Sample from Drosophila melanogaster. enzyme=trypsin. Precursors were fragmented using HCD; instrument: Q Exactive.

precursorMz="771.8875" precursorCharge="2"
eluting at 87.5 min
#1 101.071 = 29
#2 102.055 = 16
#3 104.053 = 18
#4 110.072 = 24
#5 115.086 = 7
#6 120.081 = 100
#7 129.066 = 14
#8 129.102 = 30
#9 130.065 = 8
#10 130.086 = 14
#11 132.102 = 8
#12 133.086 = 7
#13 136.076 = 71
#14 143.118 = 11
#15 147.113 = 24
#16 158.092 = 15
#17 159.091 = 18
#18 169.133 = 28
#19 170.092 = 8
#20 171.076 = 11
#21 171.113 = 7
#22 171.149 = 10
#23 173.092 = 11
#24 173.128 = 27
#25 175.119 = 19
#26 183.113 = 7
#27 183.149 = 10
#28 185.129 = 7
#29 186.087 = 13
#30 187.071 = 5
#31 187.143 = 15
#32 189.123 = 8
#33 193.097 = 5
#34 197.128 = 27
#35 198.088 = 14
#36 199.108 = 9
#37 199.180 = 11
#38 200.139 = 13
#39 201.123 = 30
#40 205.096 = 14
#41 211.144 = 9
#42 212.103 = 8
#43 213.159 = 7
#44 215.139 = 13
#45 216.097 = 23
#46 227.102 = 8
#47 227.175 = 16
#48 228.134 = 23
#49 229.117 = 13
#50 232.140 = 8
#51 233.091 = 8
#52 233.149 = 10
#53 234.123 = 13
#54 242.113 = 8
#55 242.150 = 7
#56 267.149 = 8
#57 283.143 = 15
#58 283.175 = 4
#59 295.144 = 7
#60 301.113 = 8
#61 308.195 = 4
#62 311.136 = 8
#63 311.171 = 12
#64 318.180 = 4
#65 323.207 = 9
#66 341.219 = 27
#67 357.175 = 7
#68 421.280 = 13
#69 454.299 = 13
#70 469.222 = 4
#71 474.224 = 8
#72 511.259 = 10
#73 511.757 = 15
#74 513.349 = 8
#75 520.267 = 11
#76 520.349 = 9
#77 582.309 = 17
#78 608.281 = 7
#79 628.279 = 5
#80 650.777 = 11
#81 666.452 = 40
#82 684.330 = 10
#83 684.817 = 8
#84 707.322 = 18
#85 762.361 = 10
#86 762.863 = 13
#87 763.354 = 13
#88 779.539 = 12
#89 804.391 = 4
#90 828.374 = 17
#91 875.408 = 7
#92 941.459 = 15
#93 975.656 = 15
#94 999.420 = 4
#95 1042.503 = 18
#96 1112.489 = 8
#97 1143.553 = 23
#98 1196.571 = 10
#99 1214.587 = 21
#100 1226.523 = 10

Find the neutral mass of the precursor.
Multiplying (m/z − 1.00728) by 2 gives a neutral mass of 1541.760 Da.

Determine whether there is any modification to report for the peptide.
No, none to report.

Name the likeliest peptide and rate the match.
GASLATTLMDLYMR
Match probability: 99%

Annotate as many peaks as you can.
m/z 101.07: a2
m/z 104.05: Imm-M
m/z 129.07: b2
m/z 136.08: Imm-Y
m/z 158.09: y1-NH3
m/z 175.12: y1
m/z 198.09: b3-H2O
m/z 216.10: b3
m/z 311.17: b4-H2O
m/z 469.22: y3
m/z 582.31: y4
m/z 828.37: y6
m/z 941.46: y7
m/z 1042.50: y8
m/z 1143.55: y9
m/z 1196.57: y10-H2O
m/z 1214.59: y10

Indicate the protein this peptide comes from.
GH13542p (vap, Q8IR23), residues 696 to 709.

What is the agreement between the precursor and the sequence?
Calculation gives m/z 771.8864, hence an error of +1.5 ppm.

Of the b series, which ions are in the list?
b2 and b3.

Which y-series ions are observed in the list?
y1, y3, y4, y6, y7, y8, y9 and y10.